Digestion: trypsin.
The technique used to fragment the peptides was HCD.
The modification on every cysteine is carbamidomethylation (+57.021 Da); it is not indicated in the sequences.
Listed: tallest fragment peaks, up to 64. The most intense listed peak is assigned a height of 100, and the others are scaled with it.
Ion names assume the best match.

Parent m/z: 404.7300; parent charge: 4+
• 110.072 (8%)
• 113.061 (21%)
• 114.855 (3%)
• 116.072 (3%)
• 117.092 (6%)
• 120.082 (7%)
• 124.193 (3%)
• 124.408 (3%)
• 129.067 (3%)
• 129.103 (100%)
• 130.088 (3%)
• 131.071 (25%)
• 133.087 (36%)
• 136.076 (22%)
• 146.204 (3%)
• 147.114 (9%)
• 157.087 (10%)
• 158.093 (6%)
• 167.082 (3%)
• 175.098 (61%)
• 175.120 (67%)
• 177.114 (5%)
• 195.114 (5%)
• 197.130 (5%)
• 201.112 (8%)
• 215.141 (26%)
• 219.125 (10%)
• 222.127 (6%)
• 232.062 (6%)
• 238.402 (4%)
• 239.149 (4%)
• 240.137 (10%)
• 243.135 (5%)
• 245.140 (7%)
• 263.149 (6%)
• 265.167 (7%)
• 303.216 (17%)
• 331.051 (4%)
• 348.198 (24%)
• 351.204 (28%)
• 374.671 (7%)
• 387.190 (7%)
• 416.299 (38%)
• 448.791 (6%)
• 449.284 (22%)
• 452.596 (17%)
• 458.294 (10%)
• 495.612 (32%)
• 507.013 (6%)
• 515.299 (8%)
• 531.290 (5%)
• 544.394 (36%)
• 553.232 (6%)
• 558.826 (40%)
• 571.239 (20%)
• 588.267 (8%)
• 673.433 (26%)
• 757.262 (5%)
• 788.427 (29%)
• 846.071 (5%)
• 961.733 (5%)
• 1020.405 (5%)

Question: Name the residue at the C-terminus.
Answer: It is arginine (R).

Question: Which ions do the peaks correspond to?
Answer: 175.120 -> y1+, 303.216 -> y2+, 416.299 -> y3+, 544.394 -> y4+, 673.433 -> y5+, 558.826 -> y9++, 243.135 -> b2+, 158.093 -> y1-NH3+, 448.791 -> y7-H2O++, 449.284 -> y7-NH3++, 215.141 -> a2+, 387.190 -> internal EEK

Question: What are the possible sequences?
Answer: LEEKSDQLEKLKR
Conf.: fairly high, 90%

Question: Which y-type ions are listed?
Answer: y1, y2, y3, y4, y5 and y9.

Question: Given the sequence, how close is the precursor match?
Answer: Since the calculated m/z is 404.7308, the error works out to -2.0 ppm.